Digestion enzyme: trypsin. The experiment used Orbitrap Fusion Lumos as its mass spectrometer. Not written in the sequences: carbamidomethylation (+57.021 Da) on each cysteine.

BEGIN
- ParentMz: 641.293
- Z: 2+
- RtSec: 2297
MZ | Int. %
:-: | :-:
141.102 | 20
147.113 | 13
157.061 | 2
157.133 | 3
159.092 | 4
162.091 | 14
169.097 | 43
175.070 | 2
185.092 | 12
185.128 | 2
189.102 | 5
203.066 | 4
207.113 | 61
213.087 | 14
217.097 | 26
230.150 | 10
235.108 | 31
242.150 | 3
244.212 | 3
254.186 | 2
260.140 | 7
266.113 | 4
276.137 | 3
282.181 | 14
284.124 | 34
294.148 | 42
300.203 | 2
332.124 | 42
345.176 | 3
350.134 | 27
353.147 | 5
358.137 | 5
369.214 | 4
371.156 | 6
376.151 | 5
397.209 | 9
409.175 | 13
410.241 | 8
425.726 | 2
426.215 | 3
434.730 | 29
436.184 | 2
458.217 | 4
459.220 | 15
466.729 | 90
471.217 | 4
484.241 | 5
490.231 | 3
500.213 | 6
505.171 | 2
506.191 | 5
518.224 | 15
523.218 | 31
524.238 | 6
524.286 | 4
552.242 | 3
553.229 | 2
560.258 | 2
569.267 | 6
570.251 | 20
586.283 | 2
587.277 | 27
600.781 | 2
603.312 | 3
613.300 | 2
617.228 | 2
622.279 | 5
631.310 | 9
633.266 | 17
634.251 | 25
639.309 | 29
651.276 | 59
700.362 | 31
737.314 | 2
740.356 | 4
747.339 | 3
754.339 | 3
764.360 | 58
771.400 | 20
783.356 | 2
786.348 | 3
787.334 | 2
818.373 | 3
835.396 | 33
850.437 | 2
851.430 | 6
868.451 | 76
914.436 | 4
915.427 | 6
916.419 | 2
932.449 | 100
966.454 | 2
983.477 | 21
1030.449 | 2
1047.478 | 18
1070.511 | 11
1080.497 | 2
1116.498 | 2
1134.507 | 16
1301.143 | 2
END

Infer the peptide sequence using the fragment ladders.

Charge 2+ and m/z 641.293 put the neutral mass of the precursor at 1280.571 Da.

Take water plus a proton (19.018) as the start and read the y series from the C-terminus:
y1 147.113: +128.095 = K
y2 294.148: +147.035 = M(+15.99)
y3 409.175: +115.027 = D
y4 523.218: +114.043 = N
y5 651.276: +128.058 = Q
y6 764.360: +113.084 = L/I
y7 835.396: +71.036 = A
y8 932.449: +97.053 = P
y9 1047.478: +115.029 = D
y10 1134.507: +87.029 = S
Final y -> MH+: 147.07 = F

b ions in order from the N-terminus, measured from a proton (1.007):
b2 235.108: +234.101 = possibly A + Y, or F + S, or H + P
b3 350.134: +115.026 = D
b5 518.224: +168.090 = possibly A + P
b6 631.310: +113.086 = L/I

FSDPAIQNDM(ox)K matches; calculated mass 1280.571 Da. Caveat: nothing in these steps tells L from I.

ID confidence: 99%
Fragment ions:
147.113	y1
294.148	y2
409.175	y3
523.218	y4
651.276	y5
764.360	y6
835.396	y7
932.449	y8
466.729	y8++
1047.478	y9
524.238	y9++
1134.507	y10
235.108	b2
350.134	b3
518.224	b5
631.310	b6
230.150	y2-CH4SO
276.137	y2-H2O
345.176	y3-CH4SO
459.220	y4-CH4SO
506.191	y4-NH3
587.277	y5-CH4SO
633.266	y5-H2O
634.251	y5-NH3
700.362	y6-CH4SO
747.339	y6-NH3
771.400	y7-CH4SO
818.373	y7-NH3
868.451	y8-CH4SO
914.436	y8-H2O
915.427	y8-NH3
434.730	y8-CH4SO++
458.217	y8-NH3++
983.477	y9-CH4SO
1030.449	y9-NH3
1070.511	y10-CH4SO
1116.498	y10-H2O
217.097	b2-H2O
332.124	b3-H2O
500.213	b5-H2O
613.300	b6-H2O
207.113	a2
490.231	a5
603.312	a6
141.102	int PA-CO
157.133	int AI-CO
169.097	int PA
175.070	int SD-CO
185.092	int DP-CO
185.128	int AI
203.066	int SD
213.087	int DP
242.150	int IQ
282.181	int PAI
284.124	int DPA
358.137	int QND
371.156	int SDPA
397.209	int DPAI
410.241	int PAIQ
471.217	int IQND
505.171	int QNDM(ox)
524.286	int PAIQN
639.309	int PAIQND